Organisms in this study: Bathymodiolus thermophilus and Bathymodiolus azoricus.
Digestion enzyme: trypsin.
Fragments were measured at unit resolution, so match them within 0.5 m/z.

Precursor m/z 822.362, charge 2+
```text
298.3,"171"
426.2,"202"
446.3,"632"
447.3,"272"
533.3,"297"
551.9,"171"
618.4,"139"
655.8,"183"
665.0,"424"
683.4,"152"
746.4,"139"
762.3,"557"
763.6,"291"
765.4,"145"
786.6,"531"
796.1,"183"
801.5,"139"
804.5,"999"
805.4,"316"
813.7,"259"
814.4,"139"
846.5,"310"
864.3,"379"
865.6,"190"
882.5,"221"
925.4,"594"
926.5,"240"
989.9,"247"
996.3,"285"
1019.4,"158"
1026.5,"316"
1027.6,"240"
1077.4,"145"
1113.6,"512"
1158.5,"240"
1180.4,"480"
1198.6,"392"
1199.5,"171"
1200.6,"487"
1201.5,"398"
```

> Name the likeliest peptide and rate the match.
DTVQSSTYNDSPSSR (firm, 99%)

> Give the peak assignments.
446.3 is y4; 533.3 is y5; 762.3 is y7; 925.4 is y8; 1026.5 is y9; 1113.6 is y10; 1200.6 is y11; 665.0 is y12++; 618.4 is b6; 882.5 is b8; 1198.6 is b11; 298.3 is b3-H2O; 426.2 is b4-H2O; 813.7 is prec-H2O++; 926.5 is y8 M+1; 1027.6 is y9 M+1; 1199.5 is b11 M+1; 1201.5 is y11 M+1

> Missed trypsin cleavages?
No site was missed.